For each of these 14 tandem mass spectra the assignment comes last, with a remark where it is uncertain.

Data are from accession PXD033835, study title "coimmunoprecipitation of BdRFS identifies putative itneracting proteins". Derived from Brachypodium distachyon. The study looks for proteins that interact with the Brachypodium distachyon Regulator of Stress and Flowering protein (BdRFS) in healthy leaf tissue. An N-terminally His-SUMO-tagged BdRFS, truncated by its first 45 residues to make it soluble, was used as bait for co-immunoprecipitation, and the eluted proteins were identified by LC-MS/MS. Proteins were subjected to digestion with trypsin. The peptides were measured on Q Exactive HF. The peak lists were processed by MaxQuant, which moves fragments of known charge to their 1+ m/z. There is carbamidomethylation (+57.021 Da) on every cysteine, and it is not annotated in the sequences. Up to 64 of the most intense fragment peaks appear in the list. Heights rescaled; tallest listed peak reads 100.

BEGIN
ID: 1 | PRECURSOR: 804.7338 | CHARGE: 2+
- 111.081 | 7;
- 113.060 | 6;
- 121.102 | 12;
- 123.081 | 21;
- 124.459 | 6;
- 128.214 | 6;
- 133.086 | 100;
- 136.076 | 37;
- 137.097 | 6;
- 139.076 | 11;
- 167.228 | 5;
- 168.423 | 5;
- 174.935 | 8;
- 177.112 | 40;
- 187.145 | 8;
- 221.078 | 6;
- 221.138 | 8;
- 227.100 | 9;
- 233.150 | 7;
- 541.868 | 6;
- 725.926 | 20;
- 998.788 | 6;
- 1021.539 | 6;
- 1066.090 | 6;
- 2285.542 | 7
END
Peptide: unassigned
Neutral mass: 1607.453 Da

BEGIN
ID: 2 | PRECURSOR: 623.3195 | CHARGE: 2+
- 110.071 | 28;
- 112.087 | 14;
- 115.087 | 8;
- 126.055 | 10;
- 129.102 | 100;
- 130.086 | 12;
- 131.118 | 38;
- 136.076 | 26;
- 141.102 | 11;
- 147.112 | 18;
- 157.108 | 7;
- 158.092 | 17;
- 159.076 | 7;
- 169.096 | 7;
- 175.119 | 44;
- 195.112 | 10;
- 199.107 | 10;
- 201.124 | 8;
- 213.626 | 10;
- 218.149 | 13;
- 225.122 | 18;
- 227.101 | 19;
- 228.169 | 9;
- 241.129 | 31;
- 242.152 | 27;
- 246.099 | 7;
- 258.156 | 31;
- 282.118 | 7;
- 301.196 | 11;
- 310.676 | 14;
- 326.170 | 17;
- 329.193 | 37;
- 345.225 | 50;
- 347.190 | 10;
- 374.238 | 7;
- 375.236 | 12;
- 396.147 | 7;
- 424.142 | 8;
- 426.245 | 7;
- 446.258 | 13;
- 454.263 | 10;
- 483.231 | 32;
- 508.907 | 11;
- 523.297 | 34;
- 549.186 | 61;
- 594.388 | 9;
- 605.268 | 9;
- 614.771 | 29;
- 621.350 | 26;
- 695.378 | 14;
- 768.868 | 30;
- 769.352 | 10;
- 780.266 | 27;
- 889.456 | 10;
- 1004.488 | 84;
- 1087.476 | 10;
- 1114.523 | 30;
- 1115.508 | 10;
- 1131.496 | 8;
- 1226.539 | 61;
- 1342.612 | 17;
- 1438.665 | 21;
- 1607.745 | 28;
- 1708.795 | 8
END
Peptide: no confident match
Neutral mass: 1244.624 Da

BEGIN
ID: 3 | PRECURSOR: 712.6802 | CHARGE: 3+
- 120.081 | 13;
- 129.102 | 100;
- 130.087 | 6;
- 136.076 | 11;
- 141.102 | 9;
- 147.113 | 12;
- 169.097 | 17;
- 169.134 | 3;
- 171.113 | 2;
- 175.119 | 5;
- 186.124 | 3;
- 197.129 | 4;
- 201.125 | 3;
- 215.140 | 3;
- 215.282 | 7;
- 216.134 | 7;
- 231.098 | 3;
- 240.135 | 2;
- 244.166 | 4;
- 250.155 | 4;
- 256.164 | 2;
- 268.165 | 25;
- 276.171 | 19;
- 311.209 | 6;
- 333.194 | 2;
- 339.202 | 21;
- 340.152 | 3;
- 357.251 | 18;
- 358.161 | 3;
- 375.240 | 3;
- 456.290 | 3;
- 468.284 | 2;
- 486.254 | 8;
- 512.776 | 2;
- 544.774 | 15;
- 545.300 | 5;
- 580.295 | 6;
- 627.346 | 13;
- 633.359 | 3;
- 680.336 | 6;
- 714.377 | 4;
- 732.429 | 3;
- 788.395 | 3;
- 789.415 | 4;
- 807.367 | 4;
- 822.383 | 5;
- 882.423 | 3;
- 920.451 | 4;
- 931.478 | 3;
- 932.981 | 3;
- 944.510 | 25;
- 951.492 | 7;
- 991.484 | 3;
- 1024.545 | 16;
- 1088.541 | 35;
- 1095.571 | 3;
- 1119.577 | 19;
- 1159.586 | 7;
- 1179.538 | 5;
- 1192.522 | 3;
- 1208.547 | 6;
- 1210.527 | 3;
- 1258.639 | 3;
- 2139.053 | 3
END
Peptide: no confident match
Neutral mass: 2135.019 Da

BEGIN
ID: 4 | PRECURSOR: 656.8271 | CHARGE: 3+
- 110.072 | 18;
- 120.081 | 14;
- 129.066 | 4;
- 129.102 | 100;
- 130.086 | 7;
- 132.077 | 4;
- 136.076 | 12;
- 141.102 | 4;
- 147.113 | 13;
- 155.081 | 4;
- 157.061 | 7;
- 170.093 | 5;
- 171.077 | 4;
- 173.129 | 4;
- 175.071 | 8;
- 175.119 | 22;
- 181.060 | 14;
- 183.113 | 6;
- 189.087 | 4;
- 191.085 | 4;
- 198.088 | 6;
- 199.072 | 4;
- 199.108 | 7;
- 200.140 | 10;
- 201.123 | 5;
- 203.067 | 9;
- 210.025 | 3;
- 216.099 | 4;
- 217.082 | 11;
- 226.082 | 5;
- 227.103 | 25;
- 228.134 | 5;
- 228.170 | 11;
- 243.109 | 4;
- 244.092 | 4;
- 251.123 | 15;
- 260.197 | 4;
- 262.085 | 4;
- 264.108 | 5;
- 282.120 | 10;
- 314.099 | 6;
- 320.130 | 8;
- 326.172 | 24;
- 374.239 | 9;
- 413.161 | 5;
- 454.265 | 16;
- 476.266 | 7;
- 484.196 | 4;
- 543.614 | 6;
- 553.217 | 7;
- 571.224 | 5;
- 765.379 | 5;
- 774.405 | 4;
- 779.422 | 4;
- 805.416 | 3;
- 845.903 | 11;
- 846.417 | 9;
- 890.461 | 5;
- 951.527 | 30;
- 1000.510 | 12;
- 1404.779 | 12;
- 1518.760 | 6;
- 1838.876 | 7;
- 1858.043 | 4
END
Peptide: no confident match
Neutral mass: 1967.459 Da

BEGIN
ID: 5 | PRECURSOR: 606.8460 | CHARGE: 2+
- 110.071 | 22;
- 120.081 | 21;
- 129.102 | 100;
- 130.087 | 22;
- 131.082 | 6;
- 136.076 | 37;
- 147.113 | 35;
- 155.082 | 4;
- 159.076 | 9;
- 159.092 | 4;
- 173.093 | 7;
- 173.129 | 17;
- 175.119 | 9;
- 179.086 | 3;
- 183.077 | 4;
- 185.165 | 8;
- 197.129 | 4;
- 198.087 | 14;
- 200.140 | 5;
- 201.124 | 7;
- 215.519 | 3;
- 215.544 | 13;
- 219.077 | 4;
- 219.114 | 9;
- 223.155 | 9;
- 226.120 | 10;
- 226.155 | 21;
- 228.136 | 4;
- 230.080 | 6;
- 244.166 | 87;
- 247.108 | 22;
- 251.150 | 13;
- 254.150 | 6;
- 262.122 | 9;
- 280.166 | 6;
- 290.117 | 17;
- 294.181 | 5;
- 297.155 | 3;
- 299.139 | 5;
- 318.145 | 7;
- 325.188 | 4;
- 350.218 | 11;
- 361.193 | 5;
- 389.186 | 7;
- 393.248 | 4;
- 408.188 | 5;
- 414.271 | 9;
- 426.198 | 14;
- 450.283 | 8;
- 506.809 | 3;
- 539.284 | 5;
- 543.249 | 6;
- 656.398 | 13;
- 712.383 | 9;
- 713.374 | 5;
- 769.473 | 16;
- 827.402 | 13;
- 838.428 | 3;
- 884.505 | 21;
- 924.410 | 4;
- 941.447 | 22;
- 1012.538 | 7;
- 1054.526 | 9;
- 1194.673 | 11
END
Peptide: EAKDLIEGLPK
How sure: near certain, 99%
Mods: none
Theoretical neutral mass: 1211.6762 Da
Neutral mass: 1211.677 Da
Stretches of unproven order: E1-A2, D4-L5, I6-E7, G8-L9
Assignments: 129.102 y1-H2O, 130.087 y1-NH3, 147.113 y1, 173.093 a2, 183.077 b2-H2O, 226.155 y2-H2O, 244.166 y2, 414.271 y4, 426.198 b4-H2O, 506.809 y9(2+), 539.284 b5-H2O, 656.398 y6, 838.428 b8-H2O, 884.505 y8

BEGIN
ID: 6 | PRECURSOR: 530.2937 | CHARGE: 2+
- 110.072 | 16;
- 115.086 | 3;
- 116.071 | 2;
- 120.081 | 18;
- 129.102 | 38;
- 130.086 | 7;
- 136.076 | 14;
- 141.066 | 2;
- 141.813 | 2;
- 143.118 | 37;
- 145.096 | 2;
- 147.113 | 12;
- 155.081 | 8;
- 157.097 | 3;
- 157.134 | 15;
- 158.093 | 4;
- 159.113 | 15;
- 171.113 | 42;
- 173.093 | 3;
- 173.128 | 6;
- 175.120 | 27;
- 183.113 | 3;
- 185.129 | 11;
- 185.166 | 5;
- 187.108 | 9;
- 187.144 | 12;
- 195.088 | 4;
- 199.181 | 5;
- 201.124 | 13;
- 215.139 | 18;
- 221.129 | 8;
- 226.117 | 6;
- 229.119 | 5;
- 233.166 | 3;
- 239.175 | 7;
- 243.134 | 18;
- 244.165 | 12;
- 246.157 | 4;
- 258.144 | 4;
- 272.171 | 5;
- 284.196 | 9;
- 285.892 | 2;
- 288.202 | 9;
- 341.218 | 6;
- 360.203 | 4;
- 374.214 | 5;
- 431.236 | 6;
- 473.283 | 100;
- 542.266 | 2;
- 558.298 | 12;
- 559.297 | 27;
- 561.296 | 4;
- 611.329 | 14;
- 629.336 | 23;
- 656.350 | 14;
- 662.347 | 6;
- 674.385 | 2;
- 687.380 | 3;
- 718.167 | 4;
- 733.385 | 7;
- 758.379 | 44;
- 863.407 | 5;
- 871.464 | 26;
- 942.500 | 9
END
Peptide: unidentified
Neutral mass: 1058.573 Da

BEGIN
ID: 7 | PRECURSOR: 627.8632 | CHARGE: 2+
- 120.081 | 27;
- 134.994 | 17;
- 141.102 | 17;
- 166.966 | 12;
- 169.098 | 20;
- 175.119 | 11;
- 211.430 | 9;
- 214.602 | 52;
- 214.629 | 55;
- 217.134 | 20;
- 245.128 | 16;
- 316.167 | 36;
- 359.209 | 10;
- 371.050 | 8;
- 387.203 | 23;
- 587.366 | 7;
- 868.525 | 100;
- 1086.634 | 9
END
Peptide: APFAPALAEVLR
How sure: likely, 75%
Neutral mass: 1253.712 Da
Assignments: 120.081 imm. F, 141.102 a2, 169.098 b2, 175.119 y1, 217.134 int PF-CO, 245.128 int PF, 316.167 b3, 359.209 a4, 387.203 b4, 868.525 y8, 1086.634 y10

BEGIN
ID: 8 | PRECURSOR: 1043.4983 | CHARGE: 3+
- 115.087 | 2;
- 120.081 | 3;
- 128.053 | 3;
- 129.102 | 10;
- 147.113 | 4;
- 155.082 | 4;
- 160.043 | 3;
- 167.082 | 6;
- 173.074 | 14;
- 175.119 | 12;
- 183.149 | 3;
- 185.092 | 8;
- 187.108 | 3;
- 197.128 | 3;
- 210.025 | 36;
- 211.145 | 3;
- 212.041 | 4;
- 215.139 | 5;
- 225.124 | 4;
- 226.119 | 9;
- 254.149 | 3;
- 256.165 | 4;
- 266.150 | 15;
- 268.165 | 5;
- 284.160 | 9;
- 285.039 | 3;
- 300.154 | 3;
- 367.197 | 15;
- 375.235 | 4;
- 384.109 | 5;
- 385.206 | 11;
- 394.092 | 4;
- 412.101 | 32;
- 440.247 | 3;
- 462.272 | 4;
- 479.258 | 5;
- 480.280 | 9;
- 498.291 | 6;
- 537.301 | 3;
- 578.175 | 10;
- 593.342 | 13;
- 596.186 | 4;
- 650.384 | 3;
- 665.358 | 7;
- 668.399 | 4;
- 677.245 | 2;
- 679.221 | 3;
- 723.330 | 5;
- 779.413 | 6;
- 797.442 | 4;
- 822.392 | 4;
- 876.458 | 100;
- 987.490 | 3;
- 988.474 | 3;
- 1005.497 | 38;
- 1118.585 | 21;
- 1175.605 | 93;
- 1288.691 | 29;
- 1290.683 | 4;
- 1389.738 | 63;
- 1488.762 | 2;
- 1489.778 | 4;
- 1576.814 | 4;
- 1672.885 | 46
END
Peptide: unassigned
Neutral mass: 3127.473 Da

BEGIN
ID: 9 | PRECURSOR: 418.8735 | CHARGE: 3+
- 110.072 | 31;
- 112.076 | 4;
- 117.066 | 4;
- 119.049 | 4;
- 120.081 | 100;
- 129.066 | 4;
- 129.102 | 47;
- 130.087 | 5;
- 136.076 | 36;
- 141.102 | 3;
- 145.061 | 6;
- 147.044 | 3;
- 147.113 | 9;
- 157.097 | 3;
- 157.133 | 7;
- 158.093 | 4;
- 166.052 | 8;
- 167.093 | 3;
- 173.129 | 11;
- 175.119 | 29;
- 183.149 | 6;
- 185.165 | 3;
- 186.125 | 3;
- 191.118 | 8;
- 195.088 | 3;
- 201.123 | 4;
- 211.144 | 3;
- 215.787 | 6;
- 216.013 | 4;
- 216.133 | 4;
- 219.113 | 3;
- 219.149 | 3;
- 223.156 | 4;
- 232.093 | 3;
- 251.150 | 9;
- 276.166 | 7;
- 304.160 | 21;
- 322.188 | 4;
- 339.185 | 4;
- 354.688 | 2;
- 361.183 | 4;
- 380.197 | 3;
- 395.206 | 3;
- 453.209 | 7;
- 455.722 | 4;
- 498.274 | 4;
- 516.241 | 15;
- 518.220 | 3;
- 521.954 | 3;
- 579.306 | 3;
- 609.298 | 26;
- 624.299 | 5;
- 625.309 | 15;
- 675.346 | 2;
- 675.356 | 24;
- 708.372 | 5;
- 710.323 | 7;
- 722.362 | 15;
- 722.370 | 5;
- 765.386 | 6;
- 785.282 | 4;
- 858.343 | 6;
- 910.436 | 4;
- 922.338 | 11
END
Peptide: SGSISLGHPDER
How sure: very likely, 95%
Mods: none
Theoretical neutral mass: 1253.6000 Da
Neutral mass: 1253.599 Da
Stretches of unproven order: S1-G2, S5-L6, G7-H8, P9-D10
Assignments: 110.072 imm. H, 117.066 a2, 145.061 b2, 158.093 y1-NH3, 175.119 y1, 232.093 b3, 304.160 y2, 361.183 b8-H2O(2+), 395.206 int SLGH, 455.722 y8(2+), 516.241 y4, 710.323 y6, 910.436 y8

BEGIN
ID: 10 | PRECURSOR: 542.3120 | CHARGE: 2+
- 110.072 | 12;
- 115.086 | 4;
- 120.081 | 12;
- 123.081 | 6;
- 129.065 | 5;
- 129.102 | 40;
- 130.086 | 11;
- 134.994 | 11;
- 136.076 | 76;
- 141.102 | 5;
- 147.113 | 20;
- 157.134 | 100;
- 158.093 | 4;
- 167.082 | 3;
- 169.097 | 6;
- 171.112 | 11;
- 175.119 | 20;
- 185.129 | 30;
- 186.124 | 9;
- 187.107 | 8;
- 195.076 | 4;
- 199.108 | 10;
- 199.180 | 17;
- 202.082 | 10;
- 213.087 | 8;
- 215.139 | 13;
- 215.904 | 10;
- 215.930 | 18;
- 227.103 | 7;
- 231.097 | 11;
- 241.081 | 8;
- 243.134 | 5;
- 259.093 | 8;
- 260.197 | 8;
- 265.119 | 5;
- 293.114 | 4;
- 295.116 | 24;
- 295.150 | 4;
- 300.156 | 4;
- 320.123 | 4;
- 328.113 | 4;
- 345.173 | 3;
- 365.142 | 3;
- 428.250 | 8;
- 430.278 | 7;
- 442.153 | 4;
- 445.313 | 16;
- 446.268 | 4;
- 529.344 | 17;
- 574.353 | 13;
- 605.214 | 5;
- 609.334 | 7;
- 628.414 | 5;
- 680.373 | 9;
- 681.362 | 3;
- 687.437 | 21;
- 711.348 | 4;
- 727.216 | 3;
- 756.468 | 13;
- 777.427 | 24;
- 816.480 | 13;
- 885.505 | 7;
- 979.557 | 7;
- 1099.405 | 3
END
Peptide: TPEQVVAIAR
How sure: very likely, 90%
Mods: none
Theoretical neutral mass: 1082.6084 Da
Neutral mass: 1082.609 Da
Stretches of unproven order: T1-P2, A7-A9
Assignments: 158.093 y1-NH3, 171.112 a2, 175.119 y1, 199.108 b2, 300.156 a3, 430.278 y4, 529.344 y5, 628.414 y6, 756.468 y7, 885.505 y8

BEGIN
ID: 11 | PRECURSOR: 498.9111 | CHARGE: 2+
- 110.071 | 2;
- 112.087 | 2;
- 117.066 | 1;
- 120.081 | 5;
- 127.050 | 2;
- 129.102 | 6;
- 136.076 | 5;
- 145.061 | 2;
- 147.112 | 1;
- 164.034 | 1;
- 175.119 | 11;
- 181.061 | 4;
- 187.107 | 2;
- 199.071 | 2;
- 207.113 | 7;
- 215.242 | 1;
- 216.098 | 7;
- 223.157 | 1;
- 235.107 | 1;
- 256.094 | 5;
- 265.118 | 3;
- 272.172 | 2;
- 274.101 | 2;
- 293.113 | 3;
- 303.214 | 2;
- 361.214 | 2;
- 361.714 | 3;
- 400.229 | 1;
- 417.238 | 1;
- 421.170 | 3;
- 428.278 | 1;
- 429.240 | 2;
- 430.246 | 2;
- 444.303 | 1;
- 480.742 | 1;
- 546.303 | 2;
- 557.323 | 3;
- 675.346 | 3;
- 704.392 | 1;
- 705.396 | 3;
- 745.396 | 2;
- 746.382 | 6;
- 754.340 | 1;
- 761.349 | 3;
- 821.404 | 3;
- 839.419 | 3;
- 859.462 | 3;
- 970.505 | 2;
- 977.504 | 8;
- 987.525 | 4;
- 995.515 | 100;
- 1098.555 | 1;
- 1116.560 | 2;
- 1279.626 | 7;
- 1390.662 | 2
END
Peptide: unknown
Neutral mass: 995.808 Da

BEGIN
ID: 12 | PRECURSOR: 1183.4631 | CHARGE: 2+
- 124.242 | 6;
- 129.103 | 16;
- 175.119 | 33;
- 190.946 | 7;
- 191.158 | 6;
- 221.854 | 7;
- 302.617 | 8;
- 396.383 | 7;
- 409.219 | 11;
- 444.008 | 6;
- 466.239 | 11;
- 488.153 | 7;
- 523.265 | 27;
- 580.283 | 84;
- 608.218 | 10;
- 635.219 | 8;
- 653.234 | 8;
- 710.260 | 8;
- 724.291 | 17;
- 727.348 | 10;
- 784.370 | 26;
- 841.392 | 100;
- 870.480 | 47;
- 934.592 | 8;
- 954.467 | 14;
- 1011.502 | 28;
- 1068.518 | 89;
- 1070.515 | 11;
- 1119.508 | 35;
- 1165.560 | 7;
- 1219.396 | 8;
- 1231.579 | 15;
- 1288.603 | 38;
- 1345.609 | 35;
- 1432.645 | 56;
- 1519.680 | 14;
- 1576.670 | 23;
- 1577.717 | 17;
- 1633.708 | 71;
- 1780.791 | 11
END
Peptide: unidentified
Neutral mass: 2364.912 Da

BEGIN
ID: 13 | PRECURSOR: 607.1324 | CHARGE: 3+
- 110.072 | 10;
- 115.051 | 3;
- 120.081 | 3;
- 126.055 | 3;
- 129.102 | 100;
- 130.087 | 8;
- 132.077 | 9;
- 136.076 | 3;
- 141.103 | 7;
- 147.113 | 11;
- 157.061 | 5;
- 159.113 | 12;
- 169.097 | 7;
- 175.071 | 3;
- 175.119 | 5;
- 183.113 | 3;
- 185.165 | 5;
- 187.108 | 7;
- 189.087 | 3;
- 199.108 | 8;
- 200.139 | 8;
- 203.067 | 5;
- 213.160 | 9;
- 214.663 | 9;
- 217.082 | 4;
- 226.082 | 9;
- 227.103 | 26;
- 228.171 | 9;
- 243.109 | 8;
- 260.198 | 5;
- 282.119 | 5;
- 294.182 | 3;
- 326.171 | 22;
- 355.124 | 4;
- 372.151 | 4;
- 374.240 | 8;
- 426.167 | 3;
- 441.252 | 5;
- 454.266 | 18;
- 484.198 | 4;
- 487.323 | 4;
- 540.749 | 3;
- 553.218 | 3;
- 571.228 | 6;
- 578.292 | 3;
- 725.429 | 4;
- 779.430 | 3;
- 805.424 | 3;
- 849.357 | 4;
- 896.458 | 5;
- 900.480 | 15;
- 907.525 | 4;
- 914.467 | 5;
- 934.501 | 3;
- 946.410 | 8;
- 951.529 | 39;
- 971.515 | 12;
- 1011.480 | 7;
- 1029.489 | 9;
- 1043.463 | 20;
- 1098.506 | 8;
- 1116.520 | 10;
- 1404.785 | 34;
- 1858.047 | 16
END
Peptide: none found
Neutral mass: 1818.375 Da

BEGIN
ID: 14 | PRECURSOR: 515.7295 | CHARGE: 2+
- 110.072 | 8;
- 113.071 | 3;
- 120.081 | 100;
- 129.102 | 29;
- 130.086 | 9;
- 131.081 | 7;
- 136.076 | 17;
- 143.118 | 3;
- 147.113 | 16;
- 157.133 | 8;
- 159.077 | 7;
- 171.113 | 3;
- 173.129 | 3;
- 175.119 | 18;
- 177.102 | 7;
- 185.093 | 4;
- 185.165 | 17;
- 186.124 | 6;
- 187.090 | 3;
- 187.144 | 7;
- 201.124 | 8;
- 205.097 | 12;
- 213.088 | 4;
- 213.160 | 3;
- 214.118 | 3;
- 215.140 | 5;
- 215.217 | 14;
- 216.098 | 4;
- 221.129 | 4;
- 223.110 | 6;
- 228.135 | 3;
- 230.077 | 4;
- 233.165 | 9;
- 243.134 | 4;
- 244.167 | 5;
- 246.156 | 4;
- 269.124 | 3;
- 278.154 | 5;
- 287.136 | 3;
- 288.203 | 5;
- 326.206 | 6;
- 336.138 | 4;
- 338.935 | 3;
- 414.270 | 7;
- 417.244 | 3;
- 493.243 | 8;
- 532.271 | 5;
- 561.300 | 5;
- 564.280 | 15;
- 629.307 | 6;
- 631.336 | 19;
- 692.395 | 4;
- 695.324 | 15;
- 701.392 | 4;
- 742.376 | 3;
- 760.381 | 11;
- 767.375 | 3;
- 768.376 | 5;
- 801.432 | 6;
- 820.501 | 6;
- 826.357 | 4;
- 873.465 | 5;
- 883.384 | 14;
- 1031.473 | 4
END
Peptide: FGMMASQMK
How sure: very likely, 95%
Mods: none
Theoretical neutral mass: 1029.4446 Da
Neutral mass: 1029.444 Da
Stretches of unproven order: S6-Q7
Assignments: 120.081 imm. F, 129.102 y1-H2O, 130.086 y1-NH3, 147.113 y1, 177.102 a2, 205.097 b2, 269.124 int ASQ-H2O, 278.154 y2, 287.136 int ASQ, 336.138 b3, 493.243 y4, 564.280 y5, 695.324 y6, 826.357 y7, 883.384 y8